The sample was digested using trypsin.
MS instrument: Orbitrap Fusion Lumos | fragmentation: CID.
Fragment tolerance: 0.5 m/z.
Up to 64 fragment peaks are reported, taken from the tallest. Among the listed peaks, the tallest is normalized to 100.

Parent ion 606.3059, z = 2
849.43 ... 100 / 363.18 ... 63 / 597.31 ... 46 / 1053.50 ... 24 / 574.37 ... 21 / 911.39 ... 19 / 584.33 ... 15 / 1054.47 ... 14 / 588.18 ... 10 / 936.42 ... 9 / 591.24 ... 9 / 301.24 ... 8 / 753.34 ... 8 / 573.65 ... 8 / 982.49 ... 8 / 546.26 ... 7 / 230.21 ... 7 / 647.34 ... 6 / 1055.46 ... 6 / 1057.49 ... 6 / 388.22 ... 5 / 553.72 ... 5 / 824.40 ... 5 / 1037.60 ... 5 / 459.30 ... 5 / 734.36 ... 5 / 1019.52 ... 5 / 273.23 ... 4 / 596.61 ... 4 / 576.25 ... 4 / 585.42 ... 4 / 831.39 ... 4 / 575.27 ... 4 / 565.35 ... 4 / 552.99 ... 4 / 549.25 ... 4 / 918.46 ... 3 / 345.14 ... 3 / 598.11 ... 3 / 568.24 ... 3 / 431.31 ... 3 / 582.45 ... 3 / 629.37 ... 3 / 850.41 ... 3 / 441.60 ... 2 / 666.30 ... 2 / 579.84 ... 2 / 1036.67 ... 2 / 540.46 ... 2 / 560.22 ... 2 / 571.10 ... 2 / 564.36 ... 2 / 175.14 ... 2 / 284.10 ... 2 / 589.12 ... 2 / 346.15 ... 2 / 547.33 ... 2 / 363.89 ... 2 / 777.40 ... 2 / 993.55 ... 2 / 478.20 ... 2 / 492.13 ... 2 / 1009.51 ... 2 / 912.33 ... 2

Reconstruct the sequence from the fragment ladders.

The neutral mass calculated from the precursor m/z 606.3059 and charge 2+ is 1210.597 Da.

The y ions, taken from the C-terminus, build up from water plus a proton (19.018):
y1 175.14: +156.12 = R
y3 363.18: +188.04 = a gap, perhaps G + M, or S + T
y4 478.20: +115.02 = D
y5 565.35: +87.15 = S
y6 666.30: +100.95 = T
y7 753.34: +87.04 = S
y8 824.40: +71.06 = A
y9 911.39: +86.99 = S
From the final y ion to the whole peptide (MH+): 300.21 = A with the terminal +229.16

b-ion series, N-terminus onward, starting at 1.007 (a proton):
b1 301.24: +300.23 = A with the terminal +229.16
b2 388.22: +86.98 = S
b3 459.30: +71.08 = A
b4 546.26: +86.96 = S
b5 647.34: +101.08 = T
b6 734.36: +87.02 = S
b7 849.43: +115.07 = D
b8 936.42: +86.99 = S
b9 1037.60: +101.18 = T
Last b ion to whole peptide (MH+, less water): 155.99 = R

We match the spectrum to [TMT6plex]-ASASTSDSTR, calculated mass 1210.599 Da.

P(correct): 99%
Identified fragments: 175.14 = y1; 363.18 = y3; 478.20 = y4; 565.35 = y5; 666.30 = y6; 753.34 = y7; 824.40 = y8; 911.39 = y9; 301.24 = b1; 388.22 = b2; 459.30 = b3; 546.26 = b4; 647.34 = b5; 734.36 = b6; 849.43 = b7; 936.42 = b8; 1037.60 = b9; 345.14 = y3-H2O; 629.37 = b5-H2O; 831.39 = b7-H2O; 918.46 = b8-H2O; 1019.52 = b9-H2O; 273.23 = a1; 431.31 = a3; 597.31 = p-H2O^2+; 850.41 = b7 M+1; 912.33 = y9 M+1